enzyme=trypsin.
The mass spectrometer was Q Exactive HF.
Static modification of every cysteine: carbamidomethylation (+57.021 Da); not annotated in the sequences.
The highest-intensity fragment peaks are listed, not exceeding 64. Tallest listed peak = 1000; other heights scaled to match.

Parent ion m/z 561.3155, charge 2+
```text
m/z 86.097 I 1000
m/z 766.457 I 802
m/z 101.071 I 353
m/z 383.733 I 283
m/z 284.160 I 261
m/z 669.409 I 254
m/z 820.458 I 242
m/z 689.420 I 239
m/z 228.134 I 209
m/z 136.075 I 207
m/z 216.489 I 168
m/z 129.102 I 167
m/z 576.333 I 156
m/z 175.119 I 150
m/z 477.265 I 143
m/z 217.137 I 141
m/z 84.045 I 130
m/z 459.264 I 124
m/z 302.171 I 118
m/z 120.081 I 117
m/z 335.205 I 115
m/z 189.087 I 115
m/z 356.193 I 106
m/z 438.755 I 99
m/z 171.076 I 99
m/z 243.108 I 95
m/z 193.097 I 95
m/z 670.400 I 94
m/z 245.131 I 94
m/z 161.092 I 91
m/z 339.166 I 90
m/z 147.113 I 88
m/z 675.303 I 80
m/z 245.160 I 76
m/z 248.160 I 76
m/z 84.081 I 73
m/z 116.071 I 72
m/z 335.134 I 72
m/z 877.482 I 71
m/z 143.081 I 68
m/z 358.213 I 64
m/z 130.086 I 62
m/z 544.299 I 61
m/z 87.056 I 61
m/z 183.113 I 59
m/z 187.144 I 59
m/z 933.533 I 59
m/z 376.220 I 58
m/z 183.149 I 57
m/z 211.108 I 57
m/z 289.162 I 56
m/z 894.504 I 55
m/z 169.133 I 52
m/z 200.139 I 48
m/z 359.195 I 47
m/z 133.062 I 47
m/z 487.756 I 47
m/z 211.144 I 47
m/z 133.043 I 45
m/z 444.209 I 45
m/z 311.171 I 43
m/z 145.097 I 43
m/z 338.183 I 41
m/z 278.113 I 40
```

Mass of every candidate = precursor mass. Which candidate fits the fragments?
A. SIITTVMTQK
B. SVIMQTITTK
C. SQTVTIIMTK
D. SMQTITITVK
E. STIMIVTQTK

E (STIMIVTQTK).

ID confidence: 99%
Annotation: 84.045 = Q-NH3 immonium, 84.081 = K-NH3 immonium, 86.097 = L/I immonium, 101.071 = Q immonium, 129.102 = y1-H2O, 130.086 = y1-NH3, 147.113 = y1, 161.092 = a2, 171.076 = b2-H2O, 189.087 = b2, 248.160 = y2, 284.160 = b3-H2O, 302.171 = b3, 358.213 = int(IMI), 359.195 = y3-NH3, 376.220 = y3, 459.264 = int(TIMI), 477.265 = y4, 576.333 = y5, 689.420 = y6, 820.458 = y7, 933.533 = y8